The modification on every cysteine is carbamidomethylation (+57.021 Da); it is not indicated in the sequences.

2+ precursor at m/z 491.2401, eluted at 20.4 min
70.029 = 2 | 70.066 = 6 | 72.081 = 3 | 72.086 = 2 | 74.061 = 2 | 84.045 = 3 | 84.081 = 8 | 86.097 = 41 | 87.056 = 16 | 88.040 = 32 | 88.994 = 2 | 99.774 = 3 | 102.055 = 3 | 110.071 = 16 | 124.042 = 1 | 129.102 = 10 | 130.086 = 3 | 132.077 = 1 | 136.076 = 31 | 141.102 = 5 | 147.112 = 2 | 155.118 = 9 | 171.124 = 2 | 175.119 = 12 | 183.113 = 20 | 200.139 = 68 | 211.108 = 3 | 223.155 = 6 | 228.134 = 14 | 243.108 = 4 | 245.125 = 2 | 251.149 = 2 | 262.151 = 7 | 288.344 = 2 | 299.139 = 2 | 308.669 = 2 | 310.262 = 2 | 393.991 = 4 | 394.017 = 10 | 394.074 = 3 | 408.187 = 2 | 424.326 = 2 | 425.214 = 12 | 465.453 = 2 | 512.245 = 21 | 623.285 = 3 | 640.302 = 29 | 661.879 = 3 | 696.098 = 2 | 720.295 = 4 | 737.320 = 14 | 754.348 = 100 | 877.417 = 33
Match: NLNQSYSR
Est. probability: 99%
Mods: none; Theoretical neutral mass: 980.4676 Da; Mass error: -1.9 ppm; Bonds covered: 6 of 7; Observed mass: 980.466 Da; Order not shown by the fragments: N1-L2
Peaks accounted for: [(84.05, "Q-NH3 immonium"), (86.10, "L/I immonium"), (87.06, "a1+"), (136.08, "Y immonium"), (175.12, "y1+"), (200.14, "a2+"), (211.11, "b2-NH3+"), (228.13, "b2+"), (243.11, "int. NQ"), (245.13, "y2-NH3+"), (262.15, "y2+"), (408.19, "y3-NH3+"), (425.21, "y3+"), (512.25, "y4+"), (640.30, "y5+"), (737.32, "y6-NH3+"), (754.35, "y6+")]

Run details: Organism(s): Schistosoma mansoni. The sample: material: esophageal fragment; time: adult, 45 days after mouse infection. The proteins underwent trypsin digestion.